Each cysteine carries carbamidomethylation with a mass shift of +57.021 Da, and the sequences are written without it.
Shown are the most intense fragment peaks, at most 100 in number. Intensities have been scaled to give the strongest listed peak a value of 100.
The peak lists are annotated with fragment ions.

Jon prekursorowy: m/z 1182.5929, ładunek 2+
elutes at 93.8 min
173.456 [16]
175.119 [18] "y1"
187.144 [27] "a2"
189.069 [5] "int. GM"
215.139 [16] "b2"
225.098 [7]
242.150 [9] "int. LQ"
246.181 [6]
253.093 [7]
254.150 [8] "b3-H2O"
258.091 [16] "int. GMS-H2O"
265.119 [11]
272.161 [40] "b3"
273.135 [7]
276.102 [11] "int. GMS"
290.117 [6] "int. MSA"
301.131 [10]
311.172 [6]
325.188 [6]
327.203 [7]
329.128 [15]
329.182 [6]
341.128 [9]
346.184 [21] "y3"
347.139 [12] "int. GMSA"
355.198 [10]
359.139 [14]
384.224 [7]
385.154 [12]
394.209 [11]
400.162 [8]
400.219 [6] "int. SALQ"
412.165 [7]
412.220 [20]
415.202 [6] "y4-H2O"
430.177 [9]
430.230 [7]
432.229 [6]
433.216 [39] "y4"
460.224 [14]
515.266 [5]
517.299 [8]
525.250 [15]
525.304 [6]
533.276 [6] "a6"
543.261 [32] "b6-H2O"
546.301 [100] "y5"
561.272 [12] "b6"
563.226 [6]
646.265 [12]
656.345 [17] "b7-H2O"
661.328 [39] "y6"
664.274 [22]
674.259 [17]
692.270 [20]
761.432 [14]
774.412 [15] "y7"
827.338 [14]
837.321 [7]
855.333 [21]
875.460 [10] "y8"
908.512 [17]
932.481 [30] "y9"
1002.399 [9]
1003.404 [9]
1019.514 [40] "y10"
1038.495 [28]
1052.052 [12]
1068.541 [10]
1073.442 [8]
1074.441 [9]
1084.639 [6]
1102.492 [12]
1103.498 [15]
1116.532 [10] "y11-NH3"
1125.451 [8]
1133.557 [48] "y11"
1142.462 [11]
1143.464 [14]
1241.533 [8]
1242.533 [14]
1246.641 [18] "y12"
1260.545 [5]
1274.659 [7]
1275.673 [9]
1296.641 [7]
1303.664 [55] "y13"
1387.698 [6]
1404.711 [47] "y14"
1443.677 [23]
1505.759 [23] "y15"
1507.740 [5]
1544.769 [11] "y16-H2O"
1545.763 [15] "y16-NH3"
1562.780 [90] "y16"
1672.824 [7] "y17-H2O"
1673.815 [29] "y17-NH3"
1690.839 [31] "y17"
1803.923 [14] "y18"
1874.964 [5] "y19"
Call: TIGMSALQGTTGLNSGTIDLSGNR
Estimated probability: 99%
Other possibilities: nothing close
Molecular formula: C96H166N30O37S; Calculated mass: 2363.1751 Da; Precursor mass error: -1.6 ppm; Share of listed intensity explained: 59%; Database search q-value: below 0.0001; Protein match: Autotransporter beta-domain protein (HMPREF0397_1283, D5RDJ8); Location: 774-797; Taxon: Fusobacterium nucleatum; Measured neutral mass: 2363.171 Da

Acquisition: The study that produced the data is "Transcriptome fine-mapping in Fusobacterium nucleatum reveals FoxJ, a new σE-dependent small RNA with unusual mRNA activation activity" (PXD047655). Species: Fusobacterium nucleatum subsp. nucleatum ATCC 23726. Experimental condition: strain: ATCC 23726; material: cells; genome: NZ_CP028109.1. Proteins were proteolysed with trypsin. Precursors were fragmented using HCD; instrument: Orbitrap Fusion.